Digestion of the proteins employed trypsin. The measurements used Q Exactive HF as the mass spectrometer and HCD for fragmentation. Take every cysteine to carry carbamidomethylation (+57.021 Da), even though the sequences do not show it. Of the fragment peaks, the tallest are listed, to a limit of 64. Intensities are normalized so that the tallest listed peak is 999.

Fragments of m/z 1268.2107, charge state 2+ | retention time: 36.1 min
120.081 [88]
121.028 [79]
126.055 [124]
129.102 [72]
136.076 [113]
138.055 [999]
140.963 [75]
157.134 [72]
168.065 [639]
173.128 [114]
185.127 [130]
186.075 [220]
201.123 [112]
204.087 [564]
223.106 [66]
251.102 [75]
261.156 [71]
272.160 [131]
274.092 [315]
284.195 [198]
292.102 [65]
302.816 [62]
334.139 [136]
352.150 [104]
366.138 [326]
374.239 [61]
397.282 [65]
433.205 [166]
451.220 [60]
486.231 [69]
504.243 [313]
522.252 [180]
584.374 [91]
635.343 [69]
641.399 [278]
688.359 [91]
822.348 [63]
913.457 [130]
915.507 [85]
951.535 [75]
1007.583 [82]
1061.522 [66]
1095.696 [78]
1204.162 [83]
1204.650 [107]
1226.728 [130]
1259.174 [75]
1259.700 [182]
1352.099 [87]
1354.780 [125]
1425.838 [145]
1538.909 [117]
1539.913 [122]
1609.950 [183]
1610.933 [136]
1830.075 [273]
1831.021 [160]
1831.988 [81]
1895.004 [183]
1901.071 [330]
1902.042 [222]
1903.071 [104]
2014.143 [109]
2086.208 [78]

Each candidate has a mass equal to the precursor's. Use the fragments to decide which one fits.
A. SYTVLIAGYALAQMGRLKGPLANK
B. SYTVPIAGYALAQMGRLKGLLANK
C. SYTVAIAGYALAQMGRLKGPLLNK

C.

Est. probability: 0.99
Interpreted peaks: y2 +NK 261.156, y3 +L 374.239, y5 +PL 584.374, y6 +G 641.399, y10 1095.696, y11 +M 1226.728, y12 +Q 1354.780, y13 +A 1425.838, y14 +L 1538.909, y15 +A 1609.950, y17 +GY 1830.075, y17²⁺ 915.507, y18 +A 1901.071, y19 +I 2014.143, y19²⁺ 1007.583, b2 +SY 251.102, b3 +T 352.150, b4 +V 451.220, b5 +A 522.252, b6 +I 635.343, b18 1895.004, y1-H2O 129.102, b3-H2O 334.139, b4-H2O 433.205, b5-H2O 504.243, b7-H2O 688.359, a2 223.106, prec-NH3²⁺ 1259.700, TVA internal 272.160, VAI internal 284.195, immonium Y 136.076, y14+i 1539.913